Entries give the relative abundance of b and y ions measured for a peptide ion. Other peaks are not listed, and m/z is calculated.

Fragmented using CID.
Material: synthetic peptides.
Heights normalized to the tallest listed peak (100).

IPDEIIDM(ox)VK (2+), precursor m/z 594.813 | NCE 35
538.2706 = 100 = y9^2+;
978.4812 = 15 = y8;
621.3276 = 14 = y5;
734.4117 = 9 = y6;
1075.5339 = 8 = y9;
455.2137 = 7 = b4;
863.4543 = 7 = y7;
508.2436 = 7 = y4;
568.2977 = 6 = b5;
393.2166 = 5 = y3;
796.4087 = 4 = b7;
681.3818 = 2 = b6;
326.1711 = 2 = b3;
1042.5126 = 1 = b9;
211.1441 = 1 = b2;
943.4441 = 1 = b8;
246.1812 = 1 = y2;
367.7095 = 1 = y6^2+;
311.1674 = 1 = y5^2+;
432.2308 = 1 = y7^2+

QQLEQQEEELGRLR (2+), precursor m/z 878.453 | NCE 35
629.3309 = 100 = y10^2+;
614.4097 = 77 = y5;
743.4523 = 55 = y6;
872.4948 = 41 = y7;
791.3970 = 35 = b13^2+;
1581.7867 = 31 = b13;
750.3943 = 29 = y12^2+;
1257.6545 = 25 = y10;
814.4235 = 21 = y13^2+;
693.8522 = 21 = y11^2+;
1001.5374 = 12 = y8;
501.2724 = 12 = y8^2+;
501.3256 = 12 = y4;
288.2030 = 12 = y2;
1142.4960 = 11 = b9;
1468.7026 = 10 = b12;
499.2511 = 10 = b4;
1013.4534 = 8 = b8;
627.3097 = 7 = b5;
565.3016 = 7 = y9^2+;
1129.5961 = 7 = y9;
1386.6971 = 6 = y11;
755.3682 = 6 = b6;
370.2085 = 5 = b3;
734.8550 = 4 = b12^2+;
1499.7812 = 3 = y12;
257.1244 = 3 = b2;
444.3041 = 3 = y3;
1255.5801 = 2 = b10;
884.4108 = 2 = b7;
1312.6016 = 2 = b11;
1627.8398 = 1 = y13

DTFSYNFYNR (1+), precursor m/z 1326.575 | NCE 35
1211.5480 = 100 = y9;
876.3999 = 3 = y6;
875.3570 = 3 = b7;
1110.5004 = 2 = y8;
599.2936 = 2 = y4;
963.4319 = 2 = y7;
713.3365 = 1 = y5;
1038.4203 = 1 = b8;
452.2252 = 1 = y3;
728.2886 = 1 = b6;
614.2457 = 1 = b5;
1152.4633 = 1 = b9;
451.1823 = 1 = b4

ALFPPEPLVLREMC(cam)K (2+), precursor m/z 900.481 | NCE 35
734.8862 = 100 = y12^2+;
808.4203 = 19 = y13^2+;
836.4117 = 12 = y6;
1145.6169 = 10 = y9;
865.4818 = 6 = b8;
1371.7123 = 5 = y11;
686.3598 = 4 = y11^2+;
1468.7650 = 4 = y12;
655.3450 = 4 = b6;
827.4282 = 3 = b14^2+;
752.3978 = 2 = b7;
723.3276 = 2 = y5;
1274.6595 = 2 = y10;
935.4801 = 2 = y7;
1493.8185 = 2 = b13;
747.4129 = 2 = b13^2+;
1362.7780 = 1 = b12;
526.3024 = 1 = b5;
1077.6343 = 1 = b10;
567.2265 = 1 = y4;
438.1839 = 1 = y3;
617.3713 = 1 = b11^2+;
1653.8491 = 1 = b14;
964.5502 = 1 = b9;
1233.7354 = 1 = b11;
307.1435 = 1 = y2;
1048.5642 = 1 = y8;
468.2437 = 1 = y7^2+;
332.1969 = 1 = b3;
429.2496 = 1 = b4;
1615.8335 = 1 = y13

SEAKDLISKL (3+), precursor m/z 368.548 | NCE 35
444.2816 = 100 = y8^2+;
347.2289 = 32 = y3;
217.0819 = 17 = b2;
460.3130 = 11 = y4;
644.3250 = 11 = b6;
322.6661 = 5 = b6^2+;
230.6601 = 5 = y4^2+;
379.2082 = 5 = b7^2+;
508.8029 = 3 = y9^2+;
408.7631 = 2 = y7^2+;
531.2409 = 2 = b5;
486.7717 = 2 = b9^2+;
287.2021 = 1 = y5^2+;
266.1241 = 1 = b5^2+;
688.4240 = 1 = y6;
260.1969 = 1 = y2;
132.1019 = 1 = y1;
573.3970 = 1 = y5;
288.1190 = 1 = b3;
416.2140 = 1 = b4;
757.4091 = 1 = b7;
422.7242 = 1 = b8^2+;
208.6106 = 1 = b4^2+;
174.1181 = 1 = y3^2+;
844.4411 = 1 = b8;
887.5560 = 1 = y8

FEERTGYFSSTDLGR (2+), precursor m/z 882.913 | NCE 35
744.8575 = 100 = y13^2+;
1420.6016 = 97 = b12;
345.2245 = 67 = y3;
680.3362 = 42 = y12^2+;
735.3632 = 25 = y7;
1203.5641 = 18 = y11;
1102.5164 = 12 = y10;
1204.5270 = 11 = b10;
562.2620 = 9 = b4;
1030.4629 = 7 = b8;
648.3311 = 5 = y6;
1590.7070 = 5 = b14;
809.3788 = 5 = y14^2+;
1117.4949 = 4 = b9;
1533.6857 = 3 = b13;
460.2514 = 3 = y4;
720.3311 = 3 = b6;
1045.4949 = 3 = y9;
561.2991 = 3 = y5;
1305.5746 = 2 = b11;
663.3097 = 2 = b5;
710.8044 = 2 = b12^2+;
653.2910 = 2 = b11^2+;
559.2511 = 2 = b9^2+;
277.1183 = 1 = b2;
602.2856 = 1 = y11^2+;
602.7671 = 1 = b10^2+;
406.1609 = 1 = b3;
442.2009 = 1 = b7^2+;
1359.6652 = 1 = y12;
767.3464 = 1 = b13^2+;
523.2511 = 1 = y9^2+;
368.1852 = 1 = y7^2+;
883.3945 = 1 = b7

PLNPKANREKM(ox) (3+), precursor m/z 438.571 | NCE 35
552.2849 = 100 = y9^2+;
495.2635 = 49 = y8^2+;
608.8270 = 36 = y10^2+;
574.8304 = 12 = b10^2+;
211.1441 = 12 = b2;
325.1870 = 11 = b3;
446.7371 = 8 = y7^2+;
510.7829 = 4 = b9^2+;
382.6896 = 4 = y6^2+;
423.1908 = 3 = y3;
422.2398 = 3 = b4;
764.3719 = 3 = y6;
166.0532 = 3 = y1;
290.1496 = 3 = y4^2+;
294.1482 = 2 = y2;
579.2919 = 2 = y4;
693.3348 = 2 = y5;
212.0990 = 2 = y3^2+;
550.3348 = 1 = b5;
275.6710 = 1 = b5^2+;
347.1711 = 1 = y5^2+;
892.4669 = 1 = y7;
147.5777 = 1 = y2^2+

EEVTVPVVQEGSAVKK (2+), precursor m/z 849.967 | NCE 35
1141.6576 = 100 = y11;
720.9247 = 10 = y14^2+;
671.3904 = 6 = y13^2+;
571.3324 = 5 = y11^2+;
1240.7260 = 5 = y12;
945.5364 = 4 = y9;
558.2770 = 4 = b5;
358.1609 = 4 = b3;
785.4460 = 3 = y15^2+;
459.2086 = 3 = b4;
620.8666 = 3 = y12^2+;
1341.7737 = 3 = y13;
718.4094 = 3 = y7;
589.3668 = 3 = y6;
259.0925 = 2 = b2;
1044.6047 = 1 = y10;
776.9145 = 1 = b15^2+;
754.3981 = 1 = b7;
1552.8217 = 1 = b15;
1110.5677 = 1 = b10;
445.3133 = 1 = y4;
275.2078 = 1 = y2;
1424.7268 = 1 = b14;
532.3453 = 1 = y5;
1167.5892 = 1 = b11;
1325.6583 = 1 = b13;
655.3297 = 1 = b6;
1440.8420 = 1 = y14;
981.5251 = 1 = b9;
374.2762 = 1 = y3;
1254.6212 = 1 = b12;
473.2718 = 1 = y9^2+;
1569.8846 = 1 = y15;
853.4666 = 1 = b8

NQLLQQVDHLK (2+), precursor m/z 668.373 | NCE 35
980.5524 = 100 = y8;
867.4683 = 79 = y7;
1093.6365 = 79 = y9;
356.1928 = 71 = b3;
512.2827 = 49 = y4;
243.1088 = 47 = b2;
739.4097 = 39 = y6;
611.3511 = 35 = y5;
1189.6324 = 25 = b10;
469.2769 = 23 = b4;
397.2558 = 22 = y3;
1076.5483 = 21 = b9;
824.4625 = 19 = b7;
547.3218 = 17 = y9^2+;
939.4894 = 12 = b8;
725.3940 = 9 = b6;
597.3355 = 8 = b5;
260.1969 = 7 = y2;
538.7778 = 6 = b9^2+;
595.3198 = 3 = b10^2+;
434.2378 = 3 = y7^2+;
490.7798 = 3 = y8^2+;
370.2085 = 1 = y6^2+

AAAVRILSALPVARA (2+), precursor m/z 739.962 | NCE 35
704.4434 = 100 = y14^2+;
695.4380 = 42 = b14^2+;
695.4563 = 42 = b7;
966.6095 = 28 = b10;
1010.6357 = 18 = y10;
897.5516 = 15 = y9;
784.4676 = 14 = y8;
513.3143 = 11 = y5;
626.3984 = 9 = y6;
853.5254 = 8 = b9;
1162.7307 = 7 = b12;
697.4355 = 7 = y7;
469.2881 = 6 = b5;
633.4062 = 6 = y12^2+;
1233.7678 = 4 = b13;
583.8720 = 4 = y11^2+;
582.3722 = 3 = b6;
782.4883 = 2 = b8;
427.2664 = 2 = b9^2+;
313.1870 = 1 = b4;
532.3348 = 1 = b11^2+;
617.3875 = 1 = b13^2+;
317.1932 = 1 = y3;
214.1186 = 1 = b3;
416.2616 = 1 = y4;
449.2794 = 1 = y9^2+;
246.1561 = 1 = y2;
349.2214 = 1 = y7^2+;
348.2318 = 1 = b7^2+;
1063.6622 = 1 = b11;
1166.7368 = 1 = y11;
1265.8052 = 1 = y12;
1336.8423 = 1 = y13

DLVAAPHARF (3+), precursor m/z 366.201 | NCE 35
434.7430 = 100 = y8^2+;
328.1867 = 16 = b3;
627.3362 = 4 = y5;
229.1183 = 2 = b2;
352.6899 = 1 = b7^2+;
399.2238 = 1 = b4;
491.2851 = 1 = y9^2+;
393.2245 = 1 = y3;
698.3733 = 1 = y6;
314.1717 = 1 = y5^2+;
322.1874 = 1 = y2;
530.2834 = 1 = y4;
470.2609 = 1 = b5;
466.2591 = 1 = b9^2+;
567.3137 = 1 = b6;
769.4104 = 1 = y7;
388.2085 = 1 = b8^2+;
161.5973 = 1 = y2^2+;
704.3726 = 1 = b7;
775.4097 = 1 = b8

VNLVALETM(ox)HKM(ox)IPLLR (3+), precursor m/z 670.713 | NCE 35
792.9337 = 100 = y13^2+;
842.4678 = 59 = y14^2+;
899.0099 = 36 = y15^2+;
757.4151 = 35 = y12^2+;
700.8730 = 16 = y11^2+;
327.2027 = 12 = b3;
758.4593 = 11 = y6;
636.3517 = 10 = y10^2+;
214.1186 = 9 = b2;
956.0314 = 7 = y16^2+;
498.3398 = 6 = y4;
426.2711 = 5 = b4;
512.3102 = 3 = y8^2+;
756.8993 = 2 = b13^2+;
918.5097 = 2 = b16^2+;
611.4239 = 2 = y5;
585.8279 = 2 = y9^2+;
610.3923 = 2 = b6;
497.3082 = 2 = b5;
739.4349 = 1 = b7;
562.7921 = 1 = b10^2+;
443.7808 = 1 = y7^2+;
1023.6132 = 1 = y8;
886.5543 = 1 = y7;
805.4257 = 1 = b14^2+;
840.4825 = 1 = b8;
987.5179 = 1 = b9;
1252.6719 = 1 = b11;
401.2871 = 1 = y3;
201.1472 = 1 = y3^2+;
1124.5769 = 1 = b10;
288.2030 = 1 = y2;
249.6736 = 1 = y4^2+;
306.2156 = 1 = y5^2+;
1170.6486 = 1 = y9